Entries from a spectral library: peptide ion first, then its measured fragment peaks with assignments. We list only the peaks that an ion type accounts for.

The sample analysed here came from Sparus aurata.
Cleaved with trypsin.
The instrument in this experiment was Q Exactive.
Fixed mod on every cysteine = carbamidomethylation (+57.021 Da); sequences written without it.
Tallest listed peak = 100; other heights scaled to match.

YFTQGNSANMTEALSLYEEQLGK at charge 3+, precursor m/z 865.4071
183.112	7	internal-LS-H2O
186.123	9	y(2)-H2O
201.086	8	internal-EA
201.122	17	internal-LS
204.133	41	y(2)
213.086	11	internal-TE-H2O
230.113	11	internal-TQ
231.097	19	internal-TE
240.097	11	internal-EQ-H2O
258.107	15	internal-EQ
283.143	46	a(2)
293.112	17	internal-YE
302.133	14	internal-TEA
311.138	37	b(2)
317.217	31	y(3)
364.184	7	internal-SLY
369.138	13	internal-EEQ-H2O
387.148	12	internal-EEQ
412.184	14	b(3)
422.153	12	internal-YEE
427.265	7	y(4)-H2O
428.248	14	y(4)-NH3
445.275	22	y(4)
540.244	7	b(4)
550.212	13	internal-YEEQ
556.308	7	y(5)-H2O
574.317	32	y(5)
685.349	8	y(6)-H2O
703.359	46	y(6)
711.306	14	b(6)
851.363	8	b(8)-H2O
852.354	8	b(8)-NH3
863.411	7	y(15)^2
869.370	9	b(8)
965.408	7	b(9)-H2O
966.390	10	b(9)-NH3
979.505	46	y(8)
983.418	27	b(9)
1048.533	7	y(9)-H2O
1066.537	100	y(9)
1097.432	8	b(10)-NH3
1114.449	17	b(10)
1179.621	27	y(10)
1197.491	9	b(11)-H2O
1198.490	9	b(11)-H2O 13C
1250.659	17	y(11)
1327.530	6	b(12)-NH3
1344.544	7	b(12)
1379.703	11	y(12)
1398.562	6	b(13)-NH3
1415.580	10	b(13)
Reliability: 99%

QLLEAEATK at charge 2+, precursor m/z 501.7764
74.060	5	Imm-T
84.044	11	Imm-E-H2O
84.081	23	Imm-K-NH3
86.096	100	Imm-L/I
101.071	9	a(1)
102.055	7	Imm-E
129.102	39	y(1)-H2O
130.086	15	y(1)-NH3
147.112	26	y(1)
214.154	11	a(2)
224.138	7	b(2)-H2O
242.148	5	b(2)
248.159	8	y(2)
319.195	7	y(3)
492.769	20	prec-H2O^2
519.274	11	y(5)
648.316	10	y(6)
761.398	11	y(7)
Reliability: 99%

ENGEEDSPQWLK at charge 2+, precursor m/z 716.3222
101.071	57	Imm-Q
102.055	55	a(1)
129.102	100	y(1)-H2O
130.086	48	y(1)-NH3
147.112	96	y(1)
159.091	53	Imm-W
226.081	63	b(2)-H2O
244.091	31	b(2)
260.195	37	y(2)
283.102	22	b(3)-H2O
446.274	33	y(3)
671.383	52	y(5)
758.411	46	y(6)
873.442	40	y(7)
1002.480	58	y(8)
1188.544	34	y(10)
Reliability: 99%

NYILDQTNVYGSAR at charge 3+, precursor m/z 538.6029
136.075	100	Imm-Y
158.091	22	y(1)-NH3
175.118	65	y(1)
246.155	20	y(2)
250.117	58	a(2)
278.111	31	b(2)
390.207	46	y(4)
391.193	30	b(3)
553.269	85	y(5)
652.338	18	y(6)
766.381	21	y(7)
Reliability: 99%